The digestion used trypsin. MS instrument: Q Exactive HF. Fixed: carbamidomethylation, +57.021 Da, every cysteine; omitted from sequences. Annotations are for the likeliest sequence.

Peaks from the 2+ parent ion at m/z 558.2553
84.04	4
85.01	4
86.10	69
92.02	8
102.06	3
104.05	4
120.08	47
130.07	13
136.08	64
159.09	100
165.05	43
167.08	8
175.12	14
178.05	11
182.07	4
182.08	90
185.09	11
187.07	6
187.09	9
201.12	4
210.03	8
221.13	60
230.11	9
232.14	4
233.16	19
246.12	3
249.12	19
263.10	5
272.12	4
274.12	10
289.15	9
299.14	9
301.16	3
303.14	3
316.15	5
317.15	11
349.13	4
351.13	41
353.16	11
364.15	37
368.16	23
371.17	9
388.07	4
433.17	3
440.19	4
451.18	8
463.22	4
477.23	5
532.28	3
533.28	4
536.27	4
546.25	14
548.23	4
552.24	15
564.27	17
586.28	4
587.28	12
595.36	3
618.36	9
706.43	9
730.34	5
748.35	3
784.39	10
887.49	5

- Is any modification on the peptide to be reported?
  No, none to report.

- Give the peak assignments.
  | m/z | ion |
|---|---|
| 182.08 | y_1 |
| 368.16 | y_2 |
| 552.24 | y_4 |
| 249.12 | b_2 |
| 364.15 | b_3 |
| 477.23 | b_4 |
| 564.27 | b_5 |
| 748.35 | b_7 |
| 546.25 | b_5-H2O |
| 730.34 | b_7-H2O |
| 221.13 | a_2 |
| 536.27 | a_5 |
| 167.08 | internal SP-H2O |
| 185.09 | internal SP |
| 201.12 | internal LS |
| 246.12 | internal SW-CO |
| 263.10 | internal FD |
| 272.12 | internal SPS |
| 274.12 | internal SW |
| 316.15 | internal DLS |
| 353.16 | internal PSW-H2O |
| 371.17 | internal PSW |
| 463.22 | internal FDLS |
| 86.10 | immonium L/I |
| 120.08 | immonium F |
| 136.08 | immonium Y |
| 159.09 | immonium W |

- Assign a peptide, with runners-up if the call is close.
  TFDLSPSWY, 0.99

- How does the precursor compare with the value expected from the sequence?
  Taking 558.2558 as the calculated m/z, the error equals -1.0 ppm.

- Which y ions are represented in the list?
  y1, y2 and y4.

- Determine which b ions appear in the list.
  b2, b3, b4, b5 and b7.